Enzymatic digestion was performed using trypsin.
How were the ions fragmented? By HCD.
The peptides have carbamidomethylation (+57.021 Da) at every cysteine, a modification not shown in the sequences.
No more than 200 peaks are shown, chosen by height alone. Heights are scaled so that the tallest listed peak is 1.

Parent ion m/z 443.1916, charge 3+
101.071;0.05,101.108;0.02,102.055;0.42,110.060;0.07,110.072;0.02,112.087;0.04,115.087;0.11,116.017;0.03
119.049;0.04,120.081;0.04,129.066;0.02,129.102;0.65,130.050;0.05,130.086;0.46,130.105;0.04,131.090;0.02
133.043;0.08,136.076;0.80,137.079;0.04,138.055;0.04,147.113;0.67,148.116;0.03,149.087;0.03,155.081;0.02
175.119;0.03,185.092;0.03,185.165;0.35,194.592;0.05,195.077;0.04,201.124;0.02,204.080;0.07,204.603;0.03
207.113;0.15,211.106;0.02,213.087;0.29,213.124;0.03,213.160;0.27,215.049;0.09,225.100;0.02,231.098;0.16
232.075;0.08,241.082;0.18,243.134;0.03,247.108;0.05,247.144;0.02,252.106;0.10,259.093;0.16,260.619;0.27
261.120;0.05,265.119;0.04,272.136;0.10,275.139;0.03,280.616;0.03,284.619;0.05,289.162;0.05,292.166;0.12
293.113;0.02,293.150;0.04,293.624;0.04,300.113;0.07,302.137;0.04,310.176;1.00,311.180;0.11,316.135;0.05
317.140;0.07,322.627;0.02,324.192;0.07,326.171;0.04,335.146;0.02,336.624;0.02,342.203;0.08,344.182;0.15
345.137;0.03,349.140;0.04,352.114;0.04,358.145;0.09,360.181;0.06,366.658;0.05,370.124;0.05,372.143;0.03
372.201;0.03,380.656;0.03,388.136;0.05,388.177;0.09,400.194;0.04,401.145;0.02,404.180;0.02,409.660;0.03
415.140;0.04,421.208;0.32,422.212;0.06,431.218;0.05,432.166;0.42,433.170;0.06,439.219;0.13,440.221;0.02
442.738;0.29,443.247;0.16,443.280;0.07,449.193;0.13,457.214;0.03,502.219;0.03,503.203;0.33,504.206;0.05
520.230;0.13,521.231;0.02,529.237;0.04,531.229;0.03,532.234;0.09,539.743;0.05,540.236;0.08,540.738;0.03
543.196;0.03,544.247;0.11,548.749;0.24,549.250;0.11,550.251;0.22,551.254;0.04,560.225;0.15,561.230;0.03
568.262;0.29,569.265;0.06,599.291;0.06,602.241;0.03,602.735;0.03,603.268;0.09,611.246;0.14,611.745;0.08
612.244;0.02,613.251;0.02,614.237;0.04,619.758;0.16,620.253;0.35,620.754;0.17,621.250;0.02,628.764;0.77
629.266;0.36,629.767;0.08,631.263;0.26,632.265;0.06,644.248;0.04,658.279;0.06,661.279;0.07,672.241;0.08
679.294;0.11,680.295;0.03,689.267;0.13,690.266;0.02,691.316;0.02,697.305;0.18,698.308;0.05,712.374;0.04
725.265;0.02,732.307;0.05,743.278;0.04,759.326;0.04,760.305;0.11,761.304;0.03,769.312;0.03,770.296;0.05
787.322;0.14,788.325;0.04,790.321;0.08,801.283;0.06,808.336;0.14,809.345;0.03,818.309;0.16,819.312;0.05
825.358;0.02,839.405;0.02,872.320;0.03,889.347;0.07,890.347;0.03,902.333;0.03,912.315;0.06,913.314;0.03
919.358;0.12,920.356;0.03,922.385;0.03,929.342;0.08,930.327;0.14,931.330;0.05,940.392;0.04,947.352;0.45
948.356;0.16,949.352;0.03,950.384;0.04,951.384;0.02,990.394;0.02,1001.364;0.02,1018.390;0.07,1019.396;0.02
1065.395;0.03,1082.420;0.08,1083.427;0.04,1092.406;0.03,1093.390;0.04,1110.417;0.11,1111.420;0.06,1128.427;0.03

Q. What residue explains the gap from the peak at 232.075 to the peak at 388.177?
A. The observed gap, 156.102, agrees with the residue mass of arginine (R), 156.101.

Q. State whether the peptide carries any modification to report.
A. No, there is none to report.

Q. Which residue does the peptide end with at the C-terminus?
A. That is lysine (K).

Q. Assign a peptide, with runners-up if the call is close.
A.
#1 ACRDQEEEYK, 99%

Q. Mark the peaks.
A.
147.113  y1
310.176  y2
439.219  y3
568.262  y4
697.305  y5
825.358  y6
940.392  y7
548.749  y8(2+)
628.764  y9(2+)
232.075  b2
388.177  b3
194.592  b3(2+)
503.203  b4
252.106  b4(2+)
631.263  b5
316.135  b5(2+)
760.305  b6
380.656  b6(2+)
889.347  b7
1018.390  b8
129.102  y1-H2O
130.086  y1-NH3
292.166  y2-H2O
293.150  y2-NH3
421.208  y3-H2O
211.106  y3-H2O(2+)
550.251  y4-H2O
679.294  y5-H2O
808.336  y6-NH3
404.180  y6-H2O(2+)
922.385  y7-H2O
539.743  y8-H2O(2+)
540.236  y8-NH3(2+)
619.758  y9-H2O(2+)
620.253  y9-NH3(2+)
613.251  b5-H2O
614.237  b5-NH3
743.278  b6-NH3
372.143  b6-NH3(2+)
872.320  b7-NH3
1001.364  b8-NH3
204.080  a2
360.181  a3
603.268  a5
732.307  a6
990.394  a8
231.098  int(EE-CO)
241.082  int(EE-H2O)
259.093  int(EE)
265.119  int(EY-CO)
272.136  int(RD)
293.113  int(EY)
317.140  int(CR)
370.124  int(EEE-H2O)
388.136  int(EEE)
400.194  int(RDQ)
432.166  int(CRD)
529.237  int(RDQE)
560.225  int(CRDQ)
101.071  Imm-Q
101.108  Imm-K
102.055  Imm-E
112.087  Imm-R-NH3
133.043  Imm-C(cam)
136.076  Imm-Y
130.105  y1-H2O iso1
131.090  y1-NH3 iso1
137.079  Imm-Y iso1
148.116  y1 iso1
311.180  y2 iso1
422.212  y3-H2O iso1
433.170  int(CRD) iso1
440.221  y3 iso1
504.206  b4 iso1
540.738  y8-NH3(2+) iso1
549.250  y8(2+) iso1
551.254  y4-H2O iso1
561.230  int(CRDQ) iso1
569.265  y4 iso1
620.754  y9-NH3(2+) iso1
621.250  y9-NH3(2+) iso2
629.266  y9(2+) iso1
629.767  y9(2+) iso2
632.265  b5 iso1
680.295  y5-H2O iso1
698.308  y5 iso1
761.304  b6 iso1
809.345  y6-NH3 iso1
890.347  b7 iso1
1019.396  b8 iso1

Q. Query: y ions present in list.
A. y1, y2, y3, y4, y5, y6, y7, y8 and y9.

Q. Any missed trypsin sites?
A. After R3; 1 in total.

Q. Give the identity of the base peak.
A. What appears at m/z 310.176 is y2, namely the last 2 residues (YK), charge 1+.